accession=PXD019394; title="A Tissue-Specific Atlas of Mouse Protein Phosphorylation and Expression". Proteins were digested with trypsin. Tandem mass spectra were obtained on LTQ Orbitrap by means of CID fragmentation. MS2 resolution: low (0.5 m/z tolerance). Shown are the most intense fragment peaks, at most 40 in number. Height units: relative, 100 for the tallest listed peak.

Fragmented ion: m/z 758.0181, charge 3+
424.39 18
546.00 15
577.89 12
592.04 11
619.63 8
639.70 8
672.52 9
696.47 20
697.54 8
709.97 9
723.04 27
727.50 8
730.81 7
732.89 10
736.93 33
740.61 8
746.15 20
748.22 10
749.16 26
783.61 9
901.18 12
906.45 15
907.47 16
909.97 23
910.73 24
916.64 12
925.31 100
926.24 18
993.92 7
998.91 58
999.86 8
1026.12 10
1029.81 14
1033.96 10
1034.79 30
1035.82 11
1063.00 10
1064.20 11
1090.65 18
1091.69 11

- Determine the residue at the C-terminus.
  Lysine (K)

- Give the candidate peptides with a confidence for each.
  M(ox)EFPEQEKFPSSFAEPLDK
Certainty: firm, 99%

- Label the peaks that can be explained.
  - 424.39: b3
- 546.00: y10(2+)
- 592.04: b9(2+)
- 619.63: y11(2+)
- 672.52: y6
- 727.50: b12(2+)
- 748.22: y13(2+)
- 901.18: b15(2+)
- 906.45: y8
- 907.47: b7
- 925.31: y16(2+)
- 998.91: y17(2+)
- 1090.65: y10
- 1091.69: y10 M+1

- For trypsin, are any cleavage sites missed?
  After K8; 1 in total.